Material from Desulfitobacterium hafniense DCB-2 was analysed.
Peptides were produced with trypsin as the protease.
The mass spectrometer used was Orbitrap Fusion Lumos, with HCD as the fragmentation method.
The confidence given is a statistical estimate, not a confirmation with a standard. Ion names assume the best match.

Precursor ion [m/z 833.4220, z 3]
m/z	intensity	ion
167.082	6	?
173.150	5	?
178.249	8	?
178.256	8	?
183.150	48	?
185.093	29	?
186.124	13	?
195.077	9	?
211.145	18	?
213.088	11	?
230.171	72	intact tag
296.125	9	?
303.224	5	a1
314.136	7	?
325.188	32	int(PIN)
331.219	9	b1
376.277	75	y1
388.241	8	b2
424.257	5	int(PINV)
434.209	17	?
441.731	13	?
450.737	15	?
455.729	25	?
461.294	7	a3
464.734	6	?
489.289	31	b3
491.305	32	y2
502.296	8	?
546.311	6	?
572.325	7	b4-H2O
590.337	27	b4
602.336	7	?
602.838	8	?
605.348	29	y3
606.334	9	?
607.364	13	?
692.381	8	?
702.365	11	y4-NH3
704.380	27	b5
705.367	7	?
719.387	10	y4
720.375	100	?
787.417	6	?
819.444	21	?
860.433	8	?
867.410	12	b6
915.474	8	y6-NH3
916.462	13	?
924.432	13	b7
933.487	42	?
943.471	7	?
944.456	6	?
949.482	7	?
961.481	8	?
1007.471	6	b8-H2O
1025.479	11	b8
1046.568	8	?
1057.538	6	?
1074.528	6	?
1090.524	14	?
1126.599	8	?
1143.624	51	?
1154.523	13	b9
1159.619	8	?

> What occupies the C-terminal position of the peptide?
It is lysine (K).

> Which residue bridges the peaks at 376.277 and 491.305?
The step is 115.028; aspartate (D) has residue mass 115.027 and matches it.

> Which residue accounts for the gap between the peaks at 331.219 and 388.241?
Spacing 57.022 -> glycine (G), residue mass 57.021.

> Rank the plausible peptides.
  [+229.1629]-TGTTNM[+31.9898]GTETTPINVNNDK[+229.1629]: high

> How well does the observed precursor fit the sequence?
The m/z calculates to 833.4197, so the error is +2.8 ppm.

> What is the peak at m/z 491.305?
Assignment for m/z 491.305: y2, i.e. the last 2 residues (DK), charge 1+.

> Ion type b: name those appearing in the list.
b1, b2, b3, b4, b5, b6, b7, b8 and b9.